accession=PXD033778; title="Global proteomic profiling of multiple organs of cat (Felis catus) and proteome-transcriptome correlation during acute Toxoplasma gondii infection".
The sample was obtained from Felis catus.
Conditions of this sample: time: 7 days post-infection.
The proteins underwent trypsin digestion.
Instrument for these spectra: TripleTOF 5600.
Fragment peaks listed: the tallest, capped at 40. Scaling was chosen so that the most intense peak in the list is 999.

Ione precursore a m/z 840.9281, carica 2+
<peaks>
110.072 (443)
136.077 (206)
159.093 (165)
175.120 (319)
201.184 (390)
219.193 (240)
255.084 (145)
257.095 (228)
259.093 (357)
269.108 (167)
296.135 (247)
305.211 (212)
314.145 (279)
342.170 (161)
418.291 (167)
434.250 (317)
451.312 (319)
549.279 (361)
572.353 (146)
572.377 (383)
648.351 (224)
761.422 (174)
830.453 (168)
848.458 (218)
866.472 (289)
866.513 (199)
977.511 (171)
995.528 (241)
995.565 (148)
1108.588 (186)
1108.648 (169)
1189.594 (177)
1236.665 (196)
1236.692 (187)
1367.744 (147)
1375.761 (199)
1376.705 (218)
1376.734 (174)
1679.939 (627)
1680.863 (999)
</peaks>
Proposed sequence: [iTRAQ8plex]-EDVLSFIQMHSA
Assignment confidence: 0.99
Modified residues: an iTRAQ 8-plex tag on the N-terminus; Molecular formula: C67[13C]7H117N18[15N]O23S; Matched intensity: 33%; Bonds covered: 8 of 11; Protein's organism: Felis catus
Explained peaks: 110.072 -> immonium H | 296.135 -> y3-H2O | 305.211 -> tag ion | 314.145 -> y3 | 434.250 -> b1 | 549.279 -> b2 | 648.351 -> b3 | 761.422 -> b4 | 830.453 -> b5-H2O | 848.458 -> b5 | 977.511 -> b6-H2O | 995.528 -> b6 | 1236.665 -> b8 | 1367.744 -> b9